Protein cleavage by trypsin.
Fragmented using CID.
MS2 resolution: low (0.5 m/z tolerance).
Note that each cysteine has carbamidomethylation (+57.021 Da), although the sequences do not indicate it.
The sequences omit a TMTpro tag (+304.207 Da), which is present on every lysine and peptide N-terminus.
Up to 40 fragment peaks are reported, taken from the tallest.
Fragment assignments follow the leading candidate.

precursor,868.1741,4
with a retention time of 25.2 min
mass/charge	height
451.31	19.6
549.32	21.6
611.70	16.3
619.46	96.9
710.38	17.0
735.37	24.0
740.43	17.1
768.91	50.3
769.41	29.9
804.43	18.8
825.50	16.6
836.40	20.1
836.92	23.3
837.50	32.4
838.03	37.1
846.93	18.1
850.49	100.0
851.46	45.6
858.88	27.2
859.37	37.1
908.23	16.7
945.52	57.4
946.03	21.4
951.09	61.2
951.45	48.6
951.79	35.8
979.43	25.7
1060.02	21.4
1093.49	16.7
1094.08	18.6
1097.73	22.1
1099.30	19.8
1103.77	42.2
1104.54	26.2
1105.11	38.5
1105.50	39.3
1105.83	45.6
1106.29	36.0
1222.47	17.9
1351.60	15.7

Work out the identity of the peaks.
451.31 is y1 +K | 619.46 is y3 +PA | 740.43 is y8^2 | 768.91 is y9^2 +G | 837.50 is y10^2 +H | 945.52 is y12^2 +SE | 1060.02 is y15^2 +GTA | 549.32 is b2 +ED | 735.37 is b4 +GE | 850.49 is b5 +D | 979.43 is b6 +E | 1093.49 is b7 +N | 1222.47 is b8 +E | 1351.60 is b9 +E | 908.23 is b20^3 | 951.09 is b21^3 +E | 851.46 is b5 13C

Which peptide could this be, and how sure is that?
EDGEDENEEGTASEHGGQNKEPAK (prob. 99%)

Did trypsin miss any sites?
The chain stayed uncut after K20, which makes 1.

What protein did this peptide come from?
Fanconi anemia group I protein (FANCI, Q9NVI1), residues 1300 to 1323.